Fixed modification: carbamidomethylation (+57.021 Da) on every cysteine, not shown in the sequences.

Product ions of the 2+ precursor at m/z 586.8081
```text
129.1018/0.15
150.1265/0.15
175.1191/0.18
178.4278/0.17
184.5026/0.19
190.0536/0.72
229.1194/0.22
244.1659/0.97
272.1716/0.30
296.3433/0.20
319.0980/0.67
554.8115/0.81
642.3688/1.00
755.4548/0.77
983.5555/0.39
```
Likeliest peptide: (+42.01)-M(+15.99)EVLNQKPR
Certainty: very high
Also possible: none close
Mods: acetylation on the N-terminus and oxidation on M1 | Chemical formula: C49H85N15O16S | Theoretical neutral mass: 1171.6019 Da | Matched intensity: 73% | Backbone bonds with an ion: 6 of 8 | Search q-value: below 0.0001 | From protein: RNA polymerase II subunit B1 CTD phosphatase RPAP2 homolog (LOC113494622, A0A7E5VKQ3) | Location: 1-9 | Taxon: Trichoplusia ni | Observed mass: 1171.602 Da | Residues whose order the peaks leave open: N5-K7
Peak assignments:
| m/z | ion |
|---|---|
| 175.1191 | y1 |
| 272.1716 | y2 |
| 642.3688 | y5 |
| 755.4548 | y6 |
| 983.5555 | y8 |
| 190.0536 | b1 |
| 319.0980 | b2 |
| 554.8115 | precursor-CH4SO^2+ |
| 229.1194 | int. EV |

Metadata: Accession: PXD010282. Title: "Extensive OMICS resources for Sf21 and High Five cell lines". Species listed for the study: Spodoptera frugiperda and Trichoplusia ni. Recorded for this sample: strain: High Five; material: cells; extract: tryptic peptides, high pH reversed-phase prefractionated; method: MaxQuant Andromeda peak list, HCD FTMS. Digestion: trypsin. Peaks come from MaxQuant's processed lists, in which most multiply charged fragments are given as 1+.